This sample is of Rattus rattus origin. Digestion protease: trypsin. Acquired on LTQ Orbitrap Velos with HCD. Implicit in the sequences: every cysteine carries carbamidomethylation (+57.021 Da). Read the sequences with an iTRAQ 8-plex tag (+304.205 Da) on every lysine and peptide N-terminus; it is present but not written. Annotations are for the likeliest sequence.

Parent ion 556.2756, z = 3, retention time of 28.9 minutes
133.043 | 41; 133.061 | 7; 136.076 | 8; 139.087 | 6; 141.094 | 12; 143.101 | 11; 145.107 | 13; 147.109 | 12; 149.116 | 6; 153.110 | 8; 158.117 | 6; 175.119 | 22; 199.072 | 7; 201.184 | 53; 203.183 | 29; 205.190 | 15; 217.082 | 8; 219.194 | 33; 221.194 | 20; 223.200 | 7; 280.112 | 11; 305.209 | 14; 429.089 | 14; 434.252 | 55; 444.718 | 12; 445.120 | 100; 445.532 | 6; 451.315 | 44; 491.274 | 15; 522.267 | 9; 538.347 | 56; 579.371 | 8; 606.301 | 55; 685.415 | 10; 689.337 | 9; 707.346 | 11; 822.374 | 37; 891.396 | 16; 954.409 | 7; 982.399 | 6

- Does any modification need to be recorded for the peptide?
  Negative.

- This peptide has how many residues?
  9 amino acid residues.

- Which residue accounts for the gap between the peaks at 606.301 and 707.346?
  With a residue mass of 101.048, threonine (T) matches the gap of 101.045.

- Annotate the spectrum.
  451.315 y1, 538.347 y2, 685.415 y3, 434.252 b1, 491.274 b2, 606.301 b3, 707.346 b4, 822.374 b5, 982.399 b6, 689.337 b4-H2O, 954.409 a6, 133.043 imm. C(cam), 305.209 cleaved tag

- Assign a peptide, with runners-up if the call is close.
  EGDTDCFSK - 99%

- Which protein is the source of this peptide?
  Oligophrenin-1 (Ophn1, P0CAX5, Rattus norvegicus), residues 719 to 727.

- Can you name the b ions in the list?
  b1, b2, b3, b4, b5 and b6.

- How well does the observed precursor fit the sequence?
  Error in ppm: -4.8 (calculated m/z 556.2783).

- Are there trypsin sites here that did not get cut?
  Missed sites: 0.